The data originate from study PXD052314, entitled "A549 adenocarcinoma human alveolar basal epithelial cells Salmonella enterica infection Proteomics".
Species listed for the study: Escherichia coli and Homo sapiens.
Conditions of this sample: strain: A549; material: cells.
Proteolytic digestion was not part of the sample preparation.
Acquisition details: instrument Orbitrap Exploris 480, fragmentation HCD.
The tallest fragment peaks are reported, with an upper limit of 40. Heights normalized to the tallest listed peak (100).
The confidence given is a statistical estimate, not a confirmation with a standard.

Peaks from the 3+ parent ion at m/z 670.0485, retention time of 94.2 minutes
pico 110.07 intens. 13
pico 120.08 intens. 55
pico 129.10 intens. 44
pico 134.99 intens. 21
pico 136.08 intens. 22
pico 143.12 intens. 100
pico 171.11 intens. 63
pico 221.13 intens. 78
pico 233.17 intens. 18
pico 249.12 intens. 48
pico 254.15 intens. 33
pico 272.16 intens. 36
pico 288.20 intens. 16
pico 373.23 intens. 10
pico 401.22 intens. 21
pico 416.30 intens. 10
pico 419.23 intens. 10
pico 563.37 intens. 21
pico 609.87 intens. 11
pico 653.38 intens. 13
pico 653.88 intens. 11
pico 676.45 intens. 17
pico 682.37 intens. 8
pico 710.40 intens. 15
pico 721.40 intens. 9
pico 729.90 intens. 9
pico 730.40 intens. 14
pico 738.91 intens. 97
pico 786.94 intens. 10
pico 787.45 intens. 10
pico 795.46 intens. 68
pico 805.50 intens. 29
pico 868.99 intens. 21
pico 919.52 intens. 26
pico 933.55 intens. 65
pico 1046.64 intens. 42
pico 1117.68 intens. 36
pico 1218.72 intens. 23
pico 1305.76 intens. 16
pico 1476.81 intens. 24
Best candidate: AVTFIGNSTAIQELFKRI
Match probability: 0.99
Next best: nothing close
Calculated monoisotopic mass: 2007.1153 Da
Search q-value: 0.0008
Source protein: Tubulin beta chain (TUBB, P07437)
Location: 364-381
Organism: Homo sapiens
Order not shown by the fragments: A1-V2, R17-I18
Assigned peaks:
pico 110.07 intens. 13 [unknown]
pico 120.08 intens. 55 [imm F]
pico 129.10 intens. 44 [unknown]
pico 134.99 intens. 21 [unknown]
pico 136.08 intens. 22 [unknown]
pico 143.12 intens. 100 [a2]
pico 171.11 intens. 63 [b2]
pico 221.13 intens. 78 [int. TF-CO]
pico 233.17 intens. 18 [unknown]
pico 249.12 intens. 48 [int. TF]
pico 254.15 intens. 33 [b3-H2O]
pico 272.16 intens. 36 [b3]
pico 288.20 intens. 16 [y2]
pico 373.23 intens. 10 [unknown]
pico 401.22 intens. 21 [b4-H2O]
pico 416.30 intens. 10 [y3]
pico 419.23 intens. 10 [b4]
pico 563.37 intens. 21 [y4]
pico 609.87 intens. 11 [y10++]
pico 653.38 intens. 13 [y11++]
pico 653.88 intens. 11 [unknown]
pico 676.45 intens. 17 [y5]
pico 682.37 intens. 8 [unknown]
pico 710.40 intens. 15 [y12++]
pico 721.40 intens. 9 [unknown]
pico 729.90 intens. 9 [y13-H2O++]
pico 730.40 intens. 14 [y13-NH3++]
pico 738.91 intens. 97 [y13++]
pico 786.94 intens. 10 [y14-NH3++]
pico 787.45 intens. 10 [unknown]
pico 795.46 intens. 68 [y14++]
pico 805.50 intens. 29 [y6]
pico 868.99 intens. 21 [y15++]
pico 919.52 intens. 26 [y16++]
pico 933.55 intens. 65 [y7]
pico 1046.64 intens. 42 [y8]
pico 1117.68 intens. 36 [y9]
pico 1218.72 intens. 23 [y10]
pico 1305.76 intens. 16 [y11]
pico 1476.81 intens. 24 [y13]